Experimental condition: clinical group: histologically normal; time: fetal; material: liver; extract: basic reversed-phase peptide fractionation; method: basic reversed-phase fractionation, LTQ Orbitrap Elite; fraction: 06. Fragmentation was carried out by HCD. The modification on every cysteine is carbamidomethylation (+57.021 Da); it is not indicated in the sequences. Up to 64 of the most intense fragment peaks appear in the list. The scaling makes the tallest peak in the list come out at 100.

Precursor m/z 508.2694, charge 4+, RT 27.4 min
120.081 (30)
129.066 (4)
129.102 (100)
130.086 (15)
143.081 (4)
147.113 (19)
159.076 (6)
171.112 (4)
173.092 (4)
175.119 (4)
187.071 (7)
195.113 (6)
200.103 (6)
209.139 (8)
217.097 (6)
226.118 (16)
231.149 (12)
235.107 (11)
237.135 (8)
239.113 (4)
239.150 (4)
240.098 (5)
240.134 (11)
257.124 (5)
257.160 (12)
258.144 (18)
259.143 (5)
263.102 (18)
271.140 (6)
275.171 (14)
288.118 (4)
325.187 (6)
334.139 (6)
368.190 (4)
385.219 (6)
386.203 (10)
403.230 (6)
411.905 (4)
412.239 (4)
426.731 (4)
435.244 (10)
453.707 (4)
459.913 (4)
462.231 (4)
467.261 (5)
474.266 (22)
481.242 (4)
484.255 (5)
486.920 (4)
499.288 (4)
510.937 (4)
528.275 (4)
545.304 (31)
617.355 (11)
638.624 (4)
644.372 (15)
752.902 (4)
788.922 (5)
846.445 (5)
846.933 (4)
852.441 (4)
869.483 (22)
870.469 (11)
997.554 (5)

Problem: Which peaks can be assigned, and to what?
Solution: 147.113 -> y1 +K, 275.171 -> y2 +Q, 403.230 -> y3 +Q, 474.266 -> y4 +A, 545.304 -> y5 +A, 644.372 -> y6 +V, 869.483 -> y8 +PQ, 435.244 -> y8 2+, 499.288 -> y9 2+ +K, 617.355 -> y11 2+ +HV, 411.905 -> y11 3+, 462.231 -> b4, 129.102 -> y1-H2O, 130.086 -> y1-NH3, 257.160 -> y2-H2O, 258.144 -> y2-NH3, 385.219 -> y3-H2O, 386.203 -> y3-NH3, 528.275 -> y5-NH3, 426.731 -> y8-NH3 2+, 259.143 -> b2-NH3, 143.081 -> int(AA), 159.076 -> int(DA-CO), 171.112 -> int(VA), 173.092 -> int(AT), 187.071 -> int(DA), 200.103 -> int(AQ), 209.139 -> int(HV-CO), 226.118 -> int(PQ), 235.107 -> int(FD-CO), 237.135 -> int(HV), 257.124 -> int(QQ), 263.102 -> int(FD), 271.140 -> int(AAQ), 288.118 -> int(DAT), 325.187 -> int(PQV), 334.139 -> int(FDA), 467.261 -> int(PQVAA), 120.081 -> imm. F, 412.239 -> y11 3+ isotope

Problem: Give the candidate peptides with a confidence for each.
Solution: KFDATSM[Oxidation]HVKPQVAAQQK [0.99]